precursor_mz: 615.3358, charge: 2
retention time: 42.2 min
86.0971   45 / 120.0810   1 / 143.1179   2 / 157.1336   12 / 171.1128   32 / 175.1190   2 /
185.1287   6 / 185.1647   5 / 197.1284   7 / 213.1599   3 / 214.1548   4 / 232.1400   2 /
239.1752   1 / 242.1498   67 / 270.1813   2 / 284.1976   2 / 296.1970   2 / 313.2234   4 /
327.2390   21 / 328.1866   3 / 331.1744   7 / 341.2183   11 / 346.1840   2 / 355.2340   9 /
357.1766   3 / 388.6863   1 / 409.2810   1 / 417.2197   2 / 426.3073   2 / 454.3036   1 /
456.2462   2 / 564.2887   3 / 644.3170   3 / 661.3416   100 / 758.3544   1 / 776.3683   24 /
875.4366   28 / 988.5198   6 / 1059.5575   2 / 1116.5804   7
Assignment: IGAIVDPFANGR
Match probability: 99%
Theoretical neutral mass: 1228.6564 Da
Cleavages seen: 11 of 11
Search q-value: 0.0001
Marked peaks: immonium L/I at 86.0971 | immonium F at 120.0810 | a2+ at 143.1179 | AI-CO internal at 157.1336 | b2+ at 171.1128 | y1+ at 175.1190 | AI internal at 185.1287 | IV-CO internal at 185.1647 | IV internal at 213.1599 | a3+ at 214.1548 | y2+ at 232.1400 | b3+ at 242.1498 | AIV internal at 284.1976 | a4+ at 327.2390 | IVD internal at 328.1866 | y6++ at 331.1744 | GAIV internal at 341.2183 | y3+ at 346.1840 | b4+ at 355.2340 | y7++ at 388.6863 | y4+ at 417.2197 | a5+ at 426.3073 | b5+ at 454.3036 | y5+ at 564.2887 | y6-NH3+ at 644.3170 | y6+ at 661.3416 | y7-H2O+ at 758.3544 | y7+ at 776.3683 | y8+ at 875.4366 | y9+ at 988.5198 | y10+ at 1059.5575 | y11+ at 1116.5804

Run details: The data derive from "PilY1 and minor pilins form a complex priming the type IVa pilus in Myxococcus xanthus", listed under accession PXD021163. The sample analysed here came from Myxococcus xanthus DK 1622. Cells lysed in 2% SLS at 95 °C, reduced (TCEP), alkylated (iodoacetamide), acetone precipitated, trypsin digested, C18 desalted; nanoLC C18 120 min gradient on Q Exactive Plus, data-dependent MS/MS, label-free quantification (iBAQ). Experimental condition: strain: DK1622 derivative. Digestion was done with trypsin.